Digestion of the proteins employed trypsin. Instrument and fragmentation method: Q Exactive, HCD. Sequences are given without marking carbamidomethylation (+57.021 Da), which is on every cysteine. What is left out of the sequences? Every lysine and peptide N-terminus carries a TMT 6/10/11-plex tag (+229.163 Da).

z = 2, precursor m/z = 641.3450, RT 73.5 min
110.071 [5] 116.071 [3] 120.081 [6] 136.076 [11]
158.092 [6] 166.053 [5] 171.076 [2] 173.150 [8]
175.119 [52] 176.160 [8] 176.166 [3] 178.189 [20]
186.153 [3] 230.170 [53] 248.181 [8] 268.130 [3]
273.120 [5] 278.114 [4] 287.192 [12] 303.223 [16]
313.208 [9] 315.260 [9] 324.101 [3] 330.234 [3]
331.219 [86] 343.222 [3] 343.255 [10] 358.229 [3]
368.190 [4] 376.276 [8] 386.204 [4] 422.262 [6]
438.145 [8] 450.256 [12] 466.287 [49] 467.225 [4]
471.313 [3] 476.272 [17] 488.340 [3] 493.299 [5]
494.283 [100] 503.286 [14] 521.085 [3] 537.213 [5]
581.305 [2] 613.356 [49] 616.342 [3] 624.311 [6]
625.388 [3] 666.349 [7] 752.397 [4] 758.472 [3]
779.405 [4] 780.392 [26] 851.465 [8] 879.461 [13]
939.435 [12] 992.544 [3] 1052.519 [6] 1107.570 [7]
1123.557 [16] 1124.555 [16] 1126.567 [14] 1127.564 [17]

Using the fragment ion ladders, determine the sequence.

The 2+ precursor ion, m/z 641.3450, has neutral mass 1280.675 Da.

y ladder as read from the C-terminus, with water plus a proton (19.018) as the base:
y1 175.119: +156.101 = R
y ion 616.342: +441.223 = a stretch that the mass alone does not identify
y ion 779.405: +163.063 = Y
y ion 939.435: +160.030 = C(+57.02)
The whole peptide (MH+) lies 342.25 above the last y ion, matching L/I with the terminal +229.16

Start at 1.007 (a proton) and follow the b series from the N-terminus:
b1 343.255: +342.248 = L/I with the terminal +229.16
b2 503.286: +160.031 = C(+57.02)
b3 666.349: +163.063 = Y
b4 780.392: +114.043 = N
b5 879.461: +99.069 = V
b6 992.544: +113.083 = L/I
b7 1107.570: +115.026 = D
Delta (MH+ - H2O - last b): 156.10 = R

The spectrum is assigned to ICYNVLDR, calculated mass 1280.675 Da. Telling L from I takes more than these masses.

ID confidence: 0.99
Interpreted peaks: {"y1": 175.119, "y5": 616.342, "y6": 779.405, "y7": 939.435, "b1": 343.255, "b2": 503.286, "b3": 666.349, "b4": 780.392, "b5": 879.461, "b6": 992.544, "b7": 1107.570, "y1-17": 158.092, "y2-17": 273.120, "y3-17": 386.204, "a1": 315.260, "a4": 752.397, "a5": 851.465, "int(CYN)": 438.145, "int(CYNV)": 537.213, "Y immonium": 136.076, "tag ion": 230.170}